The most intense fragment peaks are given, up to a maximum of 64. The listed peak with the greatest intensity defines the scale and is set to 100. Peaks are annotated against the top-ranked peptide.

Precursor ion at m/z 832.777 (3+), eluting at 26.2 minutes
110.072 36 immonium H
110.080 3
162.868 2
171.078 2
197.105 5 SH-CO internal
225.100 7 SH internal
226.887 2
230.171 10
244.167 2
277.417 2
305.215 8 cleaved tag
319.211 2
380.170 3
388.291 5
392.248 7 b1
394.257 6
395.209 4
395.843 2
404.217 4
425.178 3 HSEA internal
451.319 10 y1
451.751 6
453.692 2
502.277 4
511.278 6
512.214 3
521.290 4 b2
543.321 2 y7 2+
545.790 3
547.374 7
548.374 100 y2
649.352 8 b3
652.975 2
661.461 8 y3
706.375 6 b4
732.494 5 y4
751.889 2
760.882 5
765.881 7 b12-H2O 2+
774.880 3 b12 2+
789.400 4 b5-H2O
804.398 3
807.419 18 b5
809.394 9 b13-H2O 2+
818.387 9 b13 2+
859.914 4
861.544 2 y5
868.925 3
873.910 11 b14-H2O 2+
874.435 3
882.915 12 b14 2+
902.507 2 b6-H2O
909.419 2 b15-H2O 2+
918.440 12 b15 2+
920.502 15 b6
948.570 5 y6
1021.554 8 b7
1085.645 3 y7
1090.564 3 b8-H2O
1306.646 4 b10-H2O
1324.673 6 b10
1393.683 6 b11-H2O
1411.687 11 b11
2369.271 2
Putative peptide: (+304.21)-SEQGTLTSSESHSEAIPK(+304.21)
How sure: almost certain, 99%
Runners-up: none close
Mods: a TMTpro tag on the N-terminus and a TMTpro tag on K18; Molecular formula: C93[13C]14H176N24[15N]4O39; Monoisotopic mass: 2495.3001 Da; Matched intensity: 78%; Cleavages seen: 15 of 17; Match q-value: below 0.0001; Protein match: Disks large-associated protein 4 (Dlgap4, B1AZP2); Protein's organism: Mus musculus

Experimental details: Sample source (organism): Mus musculus. Sample details: material: medial prefrontal cortex. The protease used was trypsin. Data acquired on Orbitrap Fusion Lumos.